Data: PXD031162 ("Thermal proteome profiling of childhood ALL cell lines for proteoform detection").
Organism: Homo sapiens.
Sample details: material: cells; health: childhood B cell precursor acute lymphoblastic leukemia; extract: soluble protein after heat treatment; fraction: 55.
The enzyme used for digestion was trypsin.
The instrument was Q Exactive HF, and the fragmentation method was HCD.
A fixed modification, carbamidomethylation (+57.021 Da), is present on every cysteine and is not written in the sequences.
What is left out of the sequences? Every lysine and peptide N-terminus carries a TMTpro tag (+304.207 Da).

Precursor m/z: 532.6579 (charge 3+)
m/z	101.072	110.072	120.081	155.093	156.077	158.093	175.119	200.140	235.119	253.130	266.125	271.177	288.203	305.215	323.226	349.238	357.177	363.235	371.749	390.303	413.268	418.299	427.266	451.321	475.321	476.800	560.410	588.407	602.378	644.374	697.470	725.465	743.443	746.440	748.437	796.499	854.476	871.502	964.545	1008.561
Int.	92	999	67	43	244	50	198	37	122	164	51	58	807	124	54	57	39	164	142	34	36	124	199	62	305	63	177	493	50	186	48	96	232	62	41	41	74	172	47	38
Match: LGLHQVLQDLR
Match probability: 99%
Modifications: only the fixed ones
Molecular formula: C65[13C]7H123N19[15N]2O19
Calculated monoisotopic mass: 1594.9480 Da
Mass error: +2.4 ppm
Share of listed intensity explained: 79%
Backbone bonds with an ion: 8 of 10
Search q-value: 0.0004
Protein match: Protein diaphanous homolog 1 (DIAPH1, O60610)
Order not fixed by the main ion series: L7-D9
Explained peaks: 175.12 y1 | 288.20 y2 | 644.37 y5 | 743.44 y6 | 871.50 y7 | 1008.56 y8 | 418.30 b1 | 475.32 b2 | 588.41 b3 | 725.47 b4 | 363.24 b4++ | 427.27 b5++ | 476.80 b6++ | 158.09 y1-NH3 | 271.18 y2-NH3 | 854.48 y7-NH3 | 390.30 a1 | 560.41 a3 | 697.47 a4 | 266.13 int. HQ | 357.18 int. LQD | 101.07 imm(Q) | 110.07 imm(H) | 305.22 cleaved tag